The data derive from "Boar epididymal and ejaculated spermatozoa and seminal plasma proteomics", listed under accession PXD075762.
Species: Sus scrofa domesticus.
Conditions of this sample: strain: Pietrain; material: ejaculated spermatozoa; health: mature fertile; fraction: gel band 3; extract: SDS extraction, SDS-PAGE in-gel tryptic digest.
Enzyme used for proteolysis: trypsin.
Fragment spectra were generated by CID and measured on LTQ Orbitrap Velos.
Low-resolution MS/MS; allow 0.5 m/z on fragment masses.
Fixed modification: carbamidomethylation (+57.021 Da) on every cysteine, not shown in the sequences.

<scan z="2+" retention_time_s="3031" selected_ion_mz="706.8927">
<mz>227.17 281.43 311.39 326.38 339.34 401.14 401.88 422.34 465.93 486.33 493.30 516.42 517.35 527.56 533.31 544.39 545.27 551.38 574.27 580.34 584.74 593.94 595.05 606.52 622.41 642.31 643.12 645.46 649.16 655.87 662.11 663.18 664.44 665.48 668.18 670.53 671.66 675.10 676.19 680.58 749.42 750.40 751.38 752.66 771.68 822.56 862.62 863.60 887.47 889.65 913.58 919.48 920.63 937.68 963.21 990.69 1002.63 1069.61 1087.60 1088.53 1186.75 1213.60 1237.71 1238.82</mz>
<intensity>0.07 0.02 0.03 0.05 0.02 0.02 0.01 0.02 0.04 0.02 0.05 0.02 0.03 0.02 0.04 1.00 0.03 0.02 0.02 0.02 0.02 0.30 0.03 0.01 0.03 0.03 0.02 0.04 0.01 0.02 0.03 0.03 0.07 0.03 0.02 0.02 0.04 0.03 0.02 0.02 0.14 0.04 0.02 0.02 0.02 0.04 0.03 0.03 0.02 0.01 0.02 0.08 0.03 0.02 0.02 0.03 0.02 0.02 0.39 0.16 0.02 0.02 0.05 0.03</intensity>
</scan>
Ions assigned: 749.42 y7, 919.48 y9, 990.69 y10, 1087.60 y11, 544.39 y11(2+), 593.94 y12(2+), 227.17 b2, 326.38 b3, 664.44 b7, 645.46 y6-NH3, 1069.61 y11-H2O, 665.48 b7+i, 750.40 y7+i, 920.63 y9+i, 1088.53 y11+i
Peptide call: LLVPAGISEGETAR (confidence 99%)
Modified residues: none | Calculated mass: 1411.7671 Da | Error: +2.7 ppm | Explained intensity: 68% | Residues whose order the peaks leave open: G6-I7, S8-R14